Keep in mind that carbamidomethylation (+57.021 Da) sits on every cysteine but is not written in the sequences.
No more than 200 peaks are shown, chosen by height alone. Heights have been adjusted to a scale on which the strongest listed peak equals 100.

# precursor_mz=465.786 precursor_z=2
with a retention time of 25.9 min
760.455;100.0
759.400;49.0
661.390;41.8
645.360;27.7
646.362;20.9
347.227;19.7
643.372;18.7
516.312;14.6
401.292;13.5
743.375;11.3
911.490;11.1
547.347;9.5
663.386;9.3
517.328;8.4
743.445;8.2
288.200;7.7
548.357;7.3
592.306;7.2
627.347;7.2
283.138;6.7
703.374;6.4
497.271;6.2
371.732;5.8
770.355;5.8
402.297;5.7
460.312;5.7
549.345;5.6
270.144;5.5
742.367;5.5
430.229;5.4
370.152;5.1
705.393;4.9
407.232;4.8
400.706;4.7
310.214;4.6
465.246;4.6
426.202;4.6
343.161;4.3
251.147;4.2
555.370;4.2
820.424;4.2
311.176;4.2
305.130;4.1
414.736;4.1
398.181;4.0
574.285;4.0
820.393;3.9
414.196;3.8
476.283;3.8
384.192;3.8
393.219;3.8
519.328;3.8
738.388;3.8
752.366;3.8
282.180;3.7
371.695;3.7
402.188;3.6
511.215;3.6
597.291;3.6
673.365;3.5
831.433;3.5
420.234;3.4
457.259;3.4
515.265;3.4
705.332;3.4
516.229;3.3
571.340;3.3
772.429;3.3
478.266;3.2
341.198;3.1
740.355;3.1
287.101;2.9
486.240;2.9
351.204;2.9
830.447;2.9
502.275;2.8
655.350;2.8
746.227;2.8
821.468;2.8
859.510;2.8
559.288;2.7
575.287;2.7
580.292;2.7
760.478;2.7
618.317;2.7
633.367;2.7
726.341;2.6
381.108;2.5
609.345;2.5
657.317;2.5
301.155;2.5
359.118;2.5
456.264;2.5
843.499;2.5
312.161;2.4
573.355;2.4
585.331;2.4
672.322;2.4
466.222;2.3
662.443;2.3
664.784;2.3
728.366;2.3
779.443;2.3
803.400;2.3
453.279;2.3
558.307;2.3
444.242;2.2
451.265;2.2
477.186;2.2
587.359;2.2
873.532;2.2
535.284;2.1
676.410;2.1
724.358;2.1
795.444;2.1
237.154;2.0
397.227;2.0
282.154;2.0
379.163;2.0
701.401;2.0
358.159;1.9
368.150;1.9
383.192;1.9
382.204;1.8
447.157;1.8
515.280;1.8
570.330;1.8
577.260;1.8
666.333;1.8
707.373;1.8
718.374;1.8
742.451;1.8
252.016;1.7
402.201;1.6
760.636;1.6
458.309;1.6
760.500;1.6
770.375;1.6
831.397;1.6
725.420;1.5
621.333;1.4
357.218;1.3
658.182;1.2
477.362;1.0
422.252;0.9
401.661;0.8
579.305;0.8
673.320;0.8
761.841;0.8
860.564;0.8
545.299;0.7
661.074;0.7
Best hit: AVVNSISLK
How sure: 0.99
Modifications: none
Monoisotopic mass: 929.5546 Da
Intensity explained: 27%
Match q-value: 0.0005
Protein's organism: Brucella abortus
Neutral mass: 929.557 Da
Order taken from the database: S7-K9
Assigned peaks: 347.227 is y3; 371.732 is y7-H2O++; 402.201 is internal NSIS; 460.312 is y4; 547.347 is y5; 643.372 is y6-H2O; 661.390 is y6; 742.451 is y7-H2O; 760.455 is y7; 859.510 is y8

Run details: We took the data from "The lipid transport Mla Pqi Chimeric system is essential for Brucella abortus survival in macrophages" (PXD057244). This one is from Brucella abortus. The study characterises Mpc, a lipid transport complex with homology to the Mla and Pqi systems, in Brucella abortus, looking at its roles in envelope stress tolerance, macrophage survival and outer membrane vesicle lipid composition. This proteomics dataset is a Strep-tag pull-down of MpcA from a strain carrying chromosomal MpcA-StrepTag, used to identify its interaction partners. Proteins were cut into peptides with trypsin. For these measurements the instrument was timsTOF Pro.